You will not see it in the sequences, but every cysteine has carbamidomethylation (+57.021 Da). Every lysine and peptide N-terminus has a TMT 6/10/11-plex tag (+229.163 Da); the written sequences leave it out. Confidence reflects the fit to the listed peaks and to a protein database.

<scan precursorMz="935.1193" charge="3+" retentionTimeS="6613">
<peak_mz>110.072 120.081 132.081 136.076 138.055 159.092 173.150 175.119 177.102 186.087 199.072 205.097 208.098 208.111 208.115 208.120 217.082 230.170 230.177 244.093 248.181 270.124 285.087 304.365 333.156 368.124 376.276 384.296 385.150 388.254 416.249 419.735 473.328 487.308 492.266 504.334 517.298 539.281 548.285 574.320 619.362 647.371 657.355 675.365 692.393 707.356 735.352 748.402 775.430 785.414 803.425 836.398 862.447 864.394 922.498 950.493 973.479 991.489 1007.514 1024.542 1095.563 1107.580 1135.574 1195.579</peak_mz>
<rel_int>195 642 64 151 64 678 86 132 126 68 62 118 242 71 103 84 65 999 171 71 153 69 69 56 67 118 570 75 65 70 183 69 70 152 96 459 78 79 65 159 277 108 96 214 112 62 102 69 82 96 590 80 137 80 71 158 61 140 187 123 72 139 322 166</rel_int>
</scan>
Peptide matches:
  WTGTQFGQWDTAGFENEDQK, confident
Modifications: only the fixed ones
Formula: C120[13C]8H181N29[15N]2O40
Calculated mass: 2802.3291 Da
Mass error: +2.5 ppm
Explained intensity: 72%
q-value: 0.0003
From protein: Lysine-rich nucleolar protein 1 (KNOP1, Q1ED39)
Position in protein: 354-373
Fragment ions:
mz,ion
120.081,F immonium
159.092,W immonium
177.102,internal-FG-28
186.087,internal-GQ
199.072,internal-DT-18
205.097,internal-FG
217.082,internal-DT
230.170,whole tag
244.093,internal-EN
333.156,internal-QFG
376.276,y1
388.254,a1
416.249,b1
487.308,y2-17
504.334,y2
517.298,b2
574.320,b3
619.362,y3
647.371,a4
657.355,b4-18
675.365,b4
748.402,y4
775.430,a5
785.414,b5-18
803.425,b5
862.447,y5
922.498,a6
950.493,b6
973.479,y6-18
991.489,y6
1007.514,b7
1107.580,a8
1135.574,b8
1195.579,y8

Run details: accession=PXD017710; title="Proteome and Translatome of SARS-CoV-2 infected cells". The sample under study is from Homo sapiens. Sample details: run type: fraction series; material: cells; fraction: 4. Protease for the digest: trypsin. How were the spectra acquired? On Q Exactive HF, using HCD.